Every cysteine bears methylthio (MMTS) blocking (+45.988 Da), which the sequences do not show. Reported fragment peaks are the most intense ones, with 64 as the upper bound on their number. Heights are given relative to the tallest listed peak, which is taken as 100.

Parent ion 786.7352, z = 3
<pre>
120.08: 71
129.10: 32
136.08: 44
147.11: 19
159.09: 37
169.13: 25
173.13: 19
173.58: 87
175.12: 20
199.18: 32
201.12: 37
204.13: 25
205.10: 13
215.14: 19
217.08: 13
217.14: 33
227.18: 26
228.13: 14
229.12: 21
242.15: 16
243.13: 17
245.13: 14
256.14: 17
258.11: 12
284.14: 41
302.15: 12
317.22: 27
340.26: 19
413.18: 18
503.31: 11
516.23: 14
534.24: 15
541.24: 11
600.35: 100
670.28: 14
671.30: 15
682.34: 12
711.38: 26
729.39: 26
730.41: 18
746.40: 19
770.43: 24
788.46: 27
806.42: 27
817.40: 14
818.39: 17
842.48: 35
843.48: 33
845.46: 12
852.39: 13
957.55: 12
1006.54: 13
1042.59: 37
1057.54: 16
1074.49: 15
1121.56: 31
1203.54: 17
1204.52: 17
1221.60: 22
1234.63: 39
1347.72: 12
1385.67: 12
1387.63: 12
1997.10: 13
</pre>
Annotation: 129.10 = y1-H2O; 147.11 = y1; 159.09 = imm. W; 204.13 = y2; 217.14 = a2; 245.13 = b2; 284.14 = b3-H2O; 302.15 = b3; 317.22 = y3; 413.18 = int. PWE; 503.31 = y4; 516.23 = b5-H2O; 534.24 = b5; 541.24 = int. PWEQ; 600.35 = y5; 670.28 = int. PWEQE; 711.38 = y6-H2O; 729.39 = y6; 842.48 = y7; 1042.59 = y9; 1057.54 = y18++; 1074.49 = b9; 1203.54 = b10
Hits:
* LMGMTPWEQELSLLEPWIGK (99%)
Modified residues: none
Elemental formula: C109H168N24O30S2
Monoisotopic mass: 2357.1800 Da
Precursor error: +1.6 ppm
Matched intensity: 39%
Bond coverage: 13 of 19
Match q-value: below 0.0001
Source protein: Rho guanine nucleotide exchange factor 1 (Arhgef1, Q61210)
Residues: 160-179
Neutral mass: 2357.184 Da
Order not fixed by the main ion series: L1-M2, M4-T5, P6-Q9, S12-L13

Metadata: Taxonomy: Mus musculus. The study compares the lacrimal gland proteome of a mouse model of Sjögren's disease and aqueous-deficient dry eye with wild-type control mice. Lacrimal glands from 38-week-old male NOD-derived NOR/LtJ mice and age- and sex-matched BALB/c controls were analysed by label-free quantitative proteomics. Sample details: material: lacrimal gland; strain: NOR/LtJ (NOD-derived); health: Sjögren's disease model (dry eye); time: 38 weeks of age; extract: urea lysate, S-Trap tryptic digest. Cleaved with trypsin. Measured on Orbitrap Fusion ETD (HCD).